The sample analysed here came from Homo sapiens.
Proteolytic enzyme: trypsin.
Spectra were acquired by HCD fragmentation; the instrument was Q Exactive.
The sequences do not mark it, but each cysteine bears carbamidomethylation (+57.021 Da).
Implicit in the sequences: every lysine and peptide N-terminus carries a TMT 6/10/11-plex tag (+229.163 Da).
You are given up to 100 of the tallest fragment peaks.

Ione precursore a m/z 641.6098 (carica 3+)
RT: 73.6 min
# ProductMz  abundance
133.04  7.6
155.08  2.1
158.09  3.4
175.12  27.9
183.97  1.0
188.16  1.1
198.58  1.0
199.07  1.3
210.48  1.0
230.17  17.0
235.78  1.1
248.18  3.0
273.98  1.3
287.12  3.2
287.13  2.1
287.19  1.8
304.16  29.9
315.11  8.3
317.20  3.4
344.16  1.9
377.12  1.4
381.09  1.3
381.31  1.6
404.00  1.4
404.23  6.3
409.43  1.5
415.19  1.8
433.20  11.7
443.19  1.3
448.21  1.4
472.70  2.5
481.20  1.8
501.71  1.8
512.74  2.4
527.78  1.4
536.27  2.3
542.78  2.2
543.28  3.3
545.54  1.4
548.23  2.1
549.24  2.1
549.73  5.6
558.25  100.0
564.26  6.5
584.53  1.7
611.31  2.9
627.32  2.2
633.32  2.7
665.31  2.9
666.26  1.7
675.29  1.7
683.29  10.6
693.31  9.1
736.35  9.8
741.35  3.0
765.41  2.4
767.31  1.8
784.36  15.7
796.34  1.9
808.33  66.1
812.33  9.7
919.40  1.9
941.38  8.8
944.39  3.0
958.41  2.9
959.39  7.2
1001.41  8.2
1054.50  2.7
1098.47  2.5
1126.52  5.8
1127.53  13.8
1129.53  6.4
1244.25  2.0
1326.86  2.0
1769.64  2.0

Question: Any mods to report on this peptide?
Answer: Modifications to report: none.

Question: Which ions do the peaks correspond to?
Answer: immonium C(cam) (133.04), internal-PG (155.08), y1-17 (158.09), y1 (175.12), intact tag (230.17), y2-17 (287.13), y2 (304.16), internal-PGC (315.11), b1 (317.20), y5-17(2+) (344.16), b2 (404.23), y3-18 (415.19), y3 (433.20), y7-17(2+) (472.70), a3 (536.27), y4 (548.23), y9-18(2+) (549.24), y9-17(2+) (549.73), y9(2+) (558.25), b3 (564.26), a4 (665.31), internal-PGCPRD (683.29), b4 (693.31), y6-17 (784.36), b5 (808.33), b7-18 (944.39), y8-17 (1001.41), y9-17 (1098.47)

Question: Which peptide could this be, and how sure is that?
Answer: SSCEDPGCPRDEER
Conf.: confident, 99%

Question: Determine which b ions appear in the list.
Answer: b1, b2, b3, b4 and b5.

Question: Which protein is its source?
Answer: Tyrosine-protein kinase HCK (HCK, P08631), residues 5 to 18.

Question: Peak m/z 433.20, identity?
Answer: The annotation at m/z 433.20 is y3, which stands for the last 3 residues (EER), charge 1+.

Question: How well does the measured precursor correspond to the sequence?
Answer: Theoretical m/z = 641.6105, thus error = -1.1 ppm.